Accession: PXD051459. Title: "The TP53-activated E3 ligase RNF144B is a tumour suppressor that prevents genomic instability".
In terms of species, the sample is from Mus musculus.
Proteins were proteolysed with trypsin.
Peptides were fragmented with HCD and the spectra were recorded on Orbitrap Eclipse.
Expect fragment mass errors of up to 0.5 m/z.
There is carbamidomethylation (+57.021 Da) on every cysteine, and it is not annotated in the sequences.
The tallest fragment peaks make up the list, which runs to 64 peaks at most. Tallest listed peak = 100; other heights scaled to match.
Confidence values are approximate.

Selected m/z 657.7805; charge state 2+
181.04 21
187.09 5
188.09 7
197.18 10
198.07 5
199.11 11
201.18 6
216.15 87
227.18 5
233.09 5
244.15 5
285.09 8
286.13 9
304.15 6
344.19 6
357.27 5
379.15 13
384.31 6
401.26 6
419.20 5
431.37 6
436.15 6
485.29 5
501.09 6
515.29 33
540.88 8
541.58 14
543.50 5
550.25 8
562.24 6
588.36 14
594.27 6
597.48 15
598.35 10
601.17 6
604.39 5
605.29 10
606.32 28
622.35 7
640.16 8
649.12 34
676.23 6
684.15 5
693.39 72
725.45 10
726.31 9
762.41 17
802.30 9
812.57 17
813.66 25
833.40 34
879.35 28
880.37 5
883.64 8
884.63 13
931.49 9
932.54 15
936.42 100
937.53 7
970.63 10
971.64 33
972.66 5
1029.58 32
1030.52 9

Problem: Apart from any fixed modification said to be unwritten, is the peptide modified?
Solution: Yes. Mods: cyclisation to pyroglutamate on the N-terminus.

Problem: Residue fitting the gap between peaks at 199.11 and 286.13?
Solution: The interval measures 87.02 and matches serine (S), residue mass 87.03.

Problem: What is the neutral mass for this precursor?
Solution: Computed: 1313.546 Da. Method: (m/z − 1.00728) × 2.

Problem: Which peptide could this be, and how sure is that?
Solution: (pyro)-QSSGASSSSFSSGR (95%)

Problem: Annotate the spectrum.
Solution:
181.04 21 b(2)-18
187.09 5 n/a
188.09 7 n/a
197.18 10 n/a
198.07 5 n/a
199.11 11 b(2)
201.18 6 n/a
216.15 87 n/a
227.18 5 n/a
233.09 5 n/a
244.15 5 n/a
285.09 8 n/a
286.13 9 b(3)
304.15 6 n/a
344.19 6 n/a
357.27 5 n/a
379.15 13 n/a
384.31 6 n/a
401.26 6 n/a
419.20 5 n/a
431.37 6 n/a
436.15 6 n/a
485.29 5 n/a
501.09 6 n/a
515.29 33 y(11)(2+)
540.88 8 n/a
541.58 14 n/a
543.50 5 n/a
550.25 8 n/a
562.24 6 n/a
588.36 14 b(7)
594.27 6 n/a
597.48 15 n/a
598.35 10 n/a
601.17 6 n/a
604.39 5 n/a
605.29 10 n/a
606.32 28 n/a
622.35 7 y(6)-18
640.16 8 y(6)
649.12 34 p-18(2+)
676.23 6 n/a
684.15 5 n/a
693.39 72 n/a
725.45 10 n/a
726.31 9 n/a
762.41 17 b(9)
802.30 9 n/a
812.57 17 n/a
813.66 25 n/a
833.40 34 n/a
879.35 28 n/a
880.37 5 n/a
883.64 8 n/a
884.63 13 n/a
931.49 9 n/a
932.54 15 n/a
936.42 100 n/a
937.53 7 n/a
970.63 10 n/a
971.64 33 n/a
972.66 5 n/a
1029.58 32 y(11)
1030.52 9 y(11)+i

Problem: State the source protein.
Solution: Putative ATP-dependent RNA helicase Pl10 (D1Pas1, P16381), residues 602 to 615.

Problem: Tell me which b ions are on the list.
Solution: b2, b3, b7 and b9.

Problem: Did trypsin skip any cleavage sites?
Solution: Count: 0.